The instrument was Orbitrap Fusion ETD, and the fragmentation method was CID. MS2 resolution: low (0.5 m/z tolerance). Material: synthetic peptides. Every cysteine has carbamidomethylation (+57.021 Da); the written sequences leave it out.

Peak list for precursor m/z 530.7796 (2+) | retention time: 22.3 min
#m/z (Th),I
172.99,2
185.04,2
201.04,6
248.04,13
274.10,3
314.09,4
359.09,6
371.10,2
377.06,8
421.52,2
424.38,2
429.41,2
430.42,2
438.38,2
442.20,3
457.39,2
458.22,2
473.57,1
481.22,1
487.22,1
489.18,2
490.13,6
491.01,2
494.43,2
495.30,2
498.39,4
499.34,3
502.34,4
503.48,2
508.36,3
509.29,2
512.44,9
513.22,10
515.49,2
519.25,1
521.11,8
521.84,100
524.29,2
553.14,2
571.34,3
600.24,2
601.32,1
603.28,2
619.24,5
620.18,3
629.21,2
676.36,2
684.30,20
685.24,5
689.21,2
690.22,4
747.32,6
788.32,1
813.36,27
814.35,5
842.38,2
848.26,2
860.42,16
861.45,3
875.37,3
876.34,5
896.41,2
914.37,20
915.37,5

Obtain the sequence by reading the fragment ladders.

The neutral mass calculated from the precursor m/z 530.7796 and charge 2+ is 1059.545 Da.

y series read C-terminus first; origin at water plus a proton (19.018):
y2 248.04: +229.02 = a gap, perhaps D + N, or K/Q + T
y3 377.06: +129.02 = E
y4 490.13: +113.07 = L/I
y5 619.24: +129.11 = E
y6 747.32: +128.08 = K/Q
y7 860.42: +113.10 = L/I
Taking the last y ion from MH+ leaves 200.13 = a gap, perhaps A + E, or L/I + S, or T + V

In the b series, reading runs from the N-terminus and begins at a proton (1.007):
b2 201.04: +200.03 = a gap, perhaps A + E, or L/I + S, or T + V
b3 314.09: +113.05 = L/I
b4 442.20: +128.11 = K/Q
b5 571.34: +129.14 = E
b6 684.30: +112.96 = L/I
b7 813.36: +129.06 = E
b8 914.37: +101.01 = T
How far from the last b ion to MH+ minus water? 128.17 = K/Q

From these steps alone: {200.03}L(K/Q)ELET(K/Q). Each L may be isoleucine.

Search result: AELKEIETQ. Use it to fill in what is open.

200.03: AE, 200.080 by calculation
The peptide's calculated mass is 1059.545 Da.

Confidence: 99%
Annotation: 201.04 [b_2+], 248.04 [y_2+], 314.09 [b_3+], 359.09 [y_3-H2O+], 377.06 [y_3+], 442.20 [b_4+], 490.13 [y_4+], 491.01 [y_4+ 13C], 495.30 [y_8++], 521.84 [precursor-H2O++], 571.34 [b_5+], 619.24 [y_5+], 684.30 [b_6+], 685.24 [b_6+ 13C], 747.32 [y_6+], 813.36 [b_7+], 814.35 [b_7+ 13C], 860.42 [y_7+], 861.45 [y_7+ 13C], 896.41 [b_8-H2O+], 914.37 [b_8+], 915.37 [b_8+ 13C]